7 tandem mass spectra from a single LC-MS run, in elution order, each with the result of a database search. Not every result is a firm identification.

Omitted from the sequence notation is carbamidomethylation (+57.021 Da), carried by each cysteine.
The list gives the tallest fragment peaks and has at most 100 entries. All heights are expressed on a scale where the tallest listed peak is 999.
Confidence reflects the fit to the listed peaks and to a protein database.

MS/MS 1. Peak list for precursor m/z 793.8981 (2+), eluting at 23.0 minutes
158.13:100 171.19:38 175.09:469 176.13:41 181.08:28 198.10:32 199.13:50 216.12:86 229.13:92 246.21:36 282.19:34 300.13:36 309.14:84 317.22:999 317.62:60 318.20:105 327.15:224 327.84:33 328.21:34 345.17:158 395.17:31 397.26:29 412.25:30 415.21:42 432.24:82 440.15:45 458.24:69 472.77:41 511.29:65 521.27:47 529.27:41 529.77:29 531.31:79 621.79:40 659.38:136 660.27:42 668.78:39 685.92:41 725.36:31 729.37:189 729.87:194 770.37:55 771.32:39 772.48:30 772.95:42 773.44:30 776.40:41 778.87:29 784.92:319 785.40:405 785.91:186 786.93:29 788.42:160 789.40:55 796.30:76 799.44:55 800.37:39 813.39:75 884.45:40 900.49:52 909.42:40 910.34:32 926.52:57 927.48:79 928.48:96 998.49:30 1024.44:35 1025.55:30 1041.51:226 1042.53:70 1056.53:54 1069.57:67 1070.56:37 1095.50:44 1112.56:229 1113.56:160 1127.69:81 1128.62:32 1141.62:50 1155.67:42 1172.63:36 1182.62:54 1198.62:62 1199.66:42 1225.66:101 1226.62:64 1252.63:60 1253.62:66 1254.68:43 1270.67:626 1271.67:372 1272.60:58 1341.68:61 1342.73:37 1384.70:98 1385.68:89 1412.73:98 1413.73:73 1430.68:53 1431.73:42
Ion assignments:
158.13	y(1)-NH3
175.09	y(1)
199.13	b(2)-H2O
229.13	y(2)-NH3
246.21	y(2)
317.22	y(3) or a(3)
327.15	b(3)-H2O
345.17	b(3)
415.21	y(4)-NH3
432.24	y(4)
440.15	b(4)-H2O
458.24	b(4)
472.77	y(8)(2+)
511.29	b(5)-H2O
529.27	b(5)
529.77	y(9)(2+)
531.31	y(5)
659.38	y(6)
660.27	y(6) iso1
685.92	y(12)(2+)
729.87	y(13)(2+)
770.37	y(7)-H2O
784.92	parent-H2O(2+)
788.42	y(7)
789.40	y(7) iso1
799.44	b(7)
900.49	a(8)
926.52	y(8)-H2O
927.48	y(8)-NH3
928.48	b(8)
1041.51	y(9)-NH3
1042.53	y(9)-NH3 iso1
1056.53	b(9)
1112.56	y(10)-NH3
1113.56	y(10)-NH3 iso1
1127.69	a(10)
1155.67	b(10)
1225.66	y(11)-NH3
1226.62	y(11)-NH3 iso1
1252.63	b(11)-H2O
1253.62	b(11)-NH3
1254.68	b(11)-NH3 iso1
1270.67	b(11)
1271.67	b(11) iso1
1341.68	b(12)
1342.73	b(12) iso1
1384.70	a(13)
1412.73	b(13)
1413.73	b(13) iso1
Best hit: ESQLANREQVDAAR
P(correct): 0.99
Organism: Chlamydomonas reinhardtii

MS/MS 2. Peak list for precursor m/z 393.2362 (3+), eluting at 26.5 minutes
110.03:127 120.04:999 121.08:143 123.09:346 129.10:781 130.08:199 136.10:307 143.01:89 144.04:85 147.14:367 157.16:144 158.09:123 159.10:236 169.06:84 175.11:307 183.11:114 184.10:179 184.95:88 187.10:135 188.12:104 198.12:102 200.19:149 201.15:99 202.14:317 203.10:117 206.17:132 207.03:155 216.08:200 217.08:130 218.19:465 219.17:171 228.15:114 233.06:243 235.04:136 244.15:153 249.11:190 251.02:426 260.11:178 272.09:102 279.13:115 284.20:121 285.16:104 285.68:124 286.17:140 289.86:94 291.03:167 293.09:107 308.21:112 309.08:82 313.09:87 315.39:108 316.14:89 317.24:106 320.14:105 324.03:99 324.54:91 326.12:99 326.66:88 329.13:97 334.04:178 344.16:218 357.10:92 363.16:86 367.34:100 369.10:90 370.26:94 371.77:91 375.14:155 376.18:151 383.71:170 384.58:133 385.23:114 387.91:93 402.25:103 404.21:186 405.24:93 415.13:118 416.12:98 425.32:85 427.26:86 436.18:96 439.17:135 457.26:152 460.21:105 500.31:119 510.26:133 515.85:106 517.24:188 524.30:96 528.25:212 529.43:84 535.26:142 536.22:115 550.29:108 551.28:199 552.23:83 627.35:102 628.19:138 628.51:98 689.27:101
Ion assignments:
120.04	imm. F
129.10	y(1)-H2O
147.14	y(1)
218.19	y(2)
317.24	y(3)
370.26	b(4)
404.21	y(4)
457.26	b(5)
528.25	b(6)
529.43	b(6) iso1
551.28	y(5)
552.23	y(5) iso1
627.35	b(7)
Best hit: ALKGSAVFSVAK
P(correct): 0.99

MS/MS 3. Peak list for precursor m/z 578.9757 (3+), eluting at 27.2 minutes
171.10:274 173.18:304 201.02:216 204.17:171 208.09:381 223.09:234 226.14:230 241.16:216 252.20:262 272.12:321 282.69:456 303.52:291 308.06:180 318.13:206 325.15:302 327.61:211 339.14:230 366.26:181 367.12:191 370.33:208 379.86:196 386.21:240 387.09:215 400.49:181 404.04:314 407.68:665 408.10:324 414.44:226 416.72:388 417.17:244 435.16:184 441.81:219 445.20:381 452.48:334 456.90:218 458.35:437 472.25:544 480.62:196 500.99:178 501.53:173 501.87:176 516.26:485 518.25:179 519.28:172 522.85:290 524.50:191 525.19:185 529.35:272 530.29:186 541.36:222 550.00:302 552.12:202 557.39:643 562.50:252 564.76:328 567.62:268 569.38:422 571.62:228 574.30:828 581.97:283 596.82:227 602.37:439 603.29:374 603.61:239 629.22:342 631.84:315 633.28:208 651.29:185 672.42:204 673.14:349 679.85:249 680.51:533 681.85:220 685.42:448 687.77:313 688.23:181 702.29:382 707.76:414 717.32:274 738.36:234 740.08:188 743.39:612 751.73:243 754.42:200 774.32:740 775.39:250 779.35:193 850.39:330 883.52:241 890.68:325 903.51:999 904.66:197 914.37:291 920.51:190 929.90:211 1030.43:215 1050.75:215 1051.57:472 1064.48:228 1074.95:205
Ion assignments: no assignments
Best hit: not identified

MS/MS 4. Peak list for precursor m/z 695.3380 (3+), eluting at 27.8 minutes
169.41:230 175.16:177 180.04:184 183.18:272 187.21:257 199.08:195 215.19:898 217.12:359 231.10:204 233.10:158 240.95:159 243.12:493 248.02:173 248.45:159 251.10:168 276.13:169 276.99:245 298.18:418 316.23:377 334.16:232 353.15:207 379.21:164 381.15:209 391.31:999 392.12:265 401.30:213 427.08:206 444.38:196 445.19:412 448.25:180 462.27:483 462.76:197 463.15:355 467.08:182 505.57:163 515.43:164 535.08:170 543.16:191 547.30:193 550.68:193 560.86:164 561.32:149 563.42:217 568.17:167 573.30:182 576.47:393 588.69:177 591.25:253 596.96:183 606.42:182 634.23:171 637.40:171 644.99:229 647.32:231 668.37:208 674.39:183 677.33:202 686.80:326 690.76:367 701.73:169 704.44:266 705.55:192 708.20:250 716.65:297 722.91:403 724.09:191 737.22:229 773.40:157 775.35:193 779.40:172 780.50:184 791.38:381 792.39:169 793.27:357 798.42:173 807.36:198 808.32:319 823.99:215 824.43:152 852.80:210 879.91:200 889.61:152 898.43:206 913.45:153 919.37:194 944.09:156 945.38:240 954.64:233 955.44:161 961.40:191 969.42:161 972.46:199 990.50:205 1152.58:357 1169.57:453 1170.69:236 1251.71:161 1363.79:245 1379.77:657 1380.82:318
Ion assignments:
215.19	a(2)
243.12	b(2)
391.31	y(3)
392.12	y(3) iso1
462.27	y(4)
515.43	b(9)(2+)
573.30	y(5)-NH3
647.32	b(11)(2+)
677.33	a(6)
690.76	b(12)(2+) or y(12)(2+)
704.44	y(6)
773.40	y(7)-H2O
791.38	y(7)
792.39	y(7) iso1
954.64	y(8)
969.42	b(17)(2+)
1169.57	y(10)
1170.69	y(10) iso1
1379.77	y(12)
1380.82	y(12) iso1
Best hit: LEEGEM[Oxidation]PLNTYSNKAPFK
P(correct): 0.99

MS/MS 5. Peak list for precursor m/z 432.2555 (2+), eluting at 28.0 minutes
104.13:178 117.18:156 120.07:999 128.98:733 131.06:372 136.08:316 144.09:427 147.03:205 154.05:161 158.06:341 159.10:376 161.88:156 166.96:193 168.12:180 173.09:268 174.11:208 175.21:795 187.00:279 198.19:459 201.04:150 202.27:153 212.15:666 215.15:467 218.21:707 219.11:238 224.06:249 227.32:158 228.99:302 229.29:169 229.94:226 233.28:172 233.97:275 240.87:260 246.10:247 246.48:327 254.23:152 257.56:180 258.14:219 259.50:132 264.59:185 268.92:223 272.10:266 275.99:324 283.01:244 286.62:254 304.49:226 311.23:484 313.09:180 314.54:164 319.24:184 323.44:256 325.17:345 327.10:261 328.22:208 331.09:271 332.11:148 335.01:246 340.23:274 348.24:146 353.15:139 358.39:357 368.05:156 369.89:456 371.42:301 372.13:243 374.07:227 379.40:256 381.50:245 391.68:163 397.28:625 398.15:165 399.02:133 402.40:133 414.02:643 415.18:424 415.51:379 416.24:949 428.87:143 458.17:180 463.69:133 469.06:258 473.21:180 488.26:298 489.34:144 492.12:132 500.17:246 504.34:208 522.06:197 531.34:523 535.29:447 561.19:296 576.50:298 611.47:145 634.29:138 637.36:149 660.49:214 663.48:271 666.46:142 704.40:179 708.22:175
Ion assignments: no assignments
Best hit: none found

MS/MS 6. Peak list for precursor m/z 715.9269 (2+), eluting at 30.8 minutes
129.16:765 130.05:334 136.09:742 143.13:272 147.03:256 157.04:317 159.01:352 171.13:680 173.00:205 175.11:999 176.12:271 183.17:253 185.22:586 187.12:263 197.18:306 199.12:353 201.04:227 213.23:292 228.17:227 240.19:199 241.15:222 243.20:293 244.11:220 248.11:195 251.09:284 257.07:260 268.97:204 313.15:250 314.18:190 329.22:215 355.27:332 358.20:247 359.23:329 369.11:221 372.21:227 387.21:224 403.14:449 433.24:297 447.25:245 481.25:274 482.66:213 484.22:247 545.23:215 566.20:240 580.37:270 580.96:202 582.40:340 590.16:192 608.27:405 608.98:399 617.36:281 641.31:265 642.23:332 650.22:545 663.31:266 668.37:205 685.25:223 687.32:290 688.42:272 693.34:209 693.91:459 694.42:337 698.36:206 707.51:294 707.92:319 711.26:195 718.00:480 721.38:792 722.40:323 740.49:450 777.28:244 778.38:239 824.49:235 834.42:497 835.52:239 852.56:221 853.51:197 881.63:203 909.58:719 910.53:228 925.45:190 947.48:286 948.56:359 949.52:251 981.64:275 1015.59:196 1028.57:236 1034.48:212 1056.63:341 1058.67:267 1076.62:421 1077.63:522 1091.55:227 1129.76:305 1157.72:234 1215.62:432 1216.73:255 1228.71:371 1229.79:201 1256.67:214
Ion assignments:
157.04	y(1)-H2O
171.13	a(2)
175.11	y(1)
199.12	b(2)
355.27	b(3)
358.20	y(3)-NH3
484.22	b(4)
580.37	b(5)-NH3
650.22	y(6)
721.38	y(7)
722.40	y(7) iso1
824.49	a(8)
834.42	y(8)
852.56	b(8)
909.58	b(9)
910.53	b(9) iso1
947.48	y(9)
1028.57	a(10)
1056.63	b(10)
1076.62	y(10)
1157.72	b(11)
1256.67	b(12)
Best hit: VVRELLAAGFTVR
P(correct): 0.99
Organism: Chlamydomonas reinhardtii

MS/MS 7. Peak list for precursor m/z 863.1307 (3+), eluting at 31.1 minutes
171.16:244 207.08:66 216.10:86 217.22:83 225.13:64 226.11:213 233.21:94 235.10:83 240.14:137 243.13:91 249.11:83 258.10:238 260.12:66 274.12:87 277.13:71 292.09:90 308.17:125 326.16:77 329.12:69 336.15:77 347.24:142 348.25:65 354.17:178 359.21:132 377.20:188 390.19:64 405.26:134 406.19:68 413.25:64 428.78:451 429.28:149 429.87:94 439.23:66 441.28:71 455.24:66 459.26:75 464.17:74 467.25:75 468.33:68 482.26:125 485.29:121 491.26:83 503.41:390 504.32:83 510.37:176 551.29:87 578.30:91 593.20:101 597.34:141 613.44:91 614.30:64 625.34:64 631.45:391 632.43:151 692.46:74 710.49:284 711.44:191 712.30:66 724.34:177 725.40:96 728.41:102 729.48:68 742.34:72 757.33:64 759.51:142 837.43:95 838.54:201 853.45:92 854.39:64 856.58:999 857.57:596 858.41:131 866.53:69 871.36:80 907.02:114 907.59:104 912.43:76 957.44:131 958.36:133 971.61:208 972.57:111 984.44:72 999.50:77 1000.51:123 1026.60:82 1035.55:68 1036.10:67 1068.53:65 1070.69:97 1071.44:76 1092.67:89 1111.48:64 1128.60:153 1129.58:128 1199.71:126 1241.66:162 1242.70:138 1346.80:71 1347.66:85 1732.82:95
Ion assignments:
171.16	b(2)
240.14	b(3)-H2O
258.10	b(3)
347.24	y(3)
377.20	a(4)
405.26	b(4)
428.78	y(8)(2+)
485.29	y(5)-H2O
503.41	y(5)
504.32	y(5) iso1
613.44	y(6)-H2O
631.45	y(6)
632.43	y(6) iso1
757.33	b(7)-H2O
759.51	y(7)
838.54	y(15)(2+) or y(8)-H2O
856.58	y(8)
857.57	y(8) iso1
866.53	b(15)(2+)
907.02	y(16)(2+)
912.43	b(8)
971.61	y(9)
972.57	y(9) iso1
999.50	b(9)
1026.60	y(18)-H2O(2+)
1035.55	y(18)(2+)
1070.69	y(10)
1111.48	b(10)-NH3
1128.60	b(10)
1129.58	b(10) iso1
1199.71	y(11)
1241.66	b(11)
1242.70	b(11) iso1
1346.80	y(12)
Best hit: LGSFLEQHSELFEVDPKKGVSLK
P(correct): 0.99
Organism: Chlamydomonas reinhardtii

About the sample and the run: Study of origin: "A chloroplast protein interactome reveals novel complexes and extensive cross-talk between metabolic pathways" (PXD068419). Sample organism: Chlamydomonas reinhardtii. Sample details: material: cells; genotype: expressing Venus-3xFLAG-tagged chloroplast protein; treatment: anti-FLAG affinity purification; medium: TP medium, air bubbling, 150 umol photons m-2 s-1 light; extract: FLAG pull-down eluate, in-gel tryptic digest. Protein cleavage by trypsin. Data were collected on Orbitrap Fusion Lumos. Fragment m/z values are accurate only to about 0.5.